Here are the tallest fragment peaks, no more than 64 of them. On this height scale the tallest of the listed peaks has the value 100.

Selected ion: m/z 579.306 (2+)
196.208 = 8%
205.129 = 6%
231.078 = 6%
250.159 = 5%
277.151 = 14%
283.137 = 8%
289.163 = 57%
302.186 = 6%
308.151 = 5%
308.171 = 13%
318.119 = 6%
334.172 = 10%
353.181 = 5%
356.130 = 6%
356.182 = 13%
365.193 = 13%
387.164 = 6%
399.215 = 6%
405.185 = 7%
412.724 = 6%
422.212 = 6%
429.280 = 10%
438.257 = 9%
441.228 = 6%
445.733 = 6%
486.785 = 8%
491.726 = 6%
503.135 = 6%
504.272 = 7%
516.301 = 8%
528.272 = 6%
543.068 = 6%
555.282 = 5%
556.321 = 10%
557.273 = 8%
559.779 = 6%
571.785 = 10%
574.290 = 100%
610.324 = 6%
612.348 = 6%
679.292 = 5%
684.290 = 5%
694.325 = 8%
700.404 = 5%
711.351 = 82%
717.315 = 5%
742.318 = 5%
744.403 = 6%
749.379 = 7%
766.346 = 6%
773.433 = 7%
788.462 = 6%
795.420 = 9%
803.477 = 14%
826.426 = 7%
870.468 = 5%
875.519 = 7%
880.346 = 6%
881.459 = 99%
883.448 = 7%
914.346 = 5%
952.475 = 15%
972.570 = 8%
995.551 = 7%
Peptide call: YLGLHGLDNR
Certainty: almost certain, 99%
Elemental formula: C51H80N16O15
Measured neutral mass: 1156.597 Da
Matched peaks:
b2: 277.15
y2: 289.16
int. GLH: 308.17
b3: 334.17
y6++: 356.18
int. GLHG: 365.19
y3-NH3: 387.16
y7++: 412.72
y8++: 441.23
y5-NH3: 557.27
y5: 574.29
y6-NH3: 694.33
y6: 711.35
y8: 881.46

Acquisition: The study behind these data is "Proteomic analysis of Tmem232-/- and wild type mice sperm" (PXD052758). Biological source: Mus musculus. The peptides come from proteins digested with trypsin. The instrument was timsTOF Pro. Peaks come from MaxQuant's processed lists, in which most multiply charged fragments are given as 1+.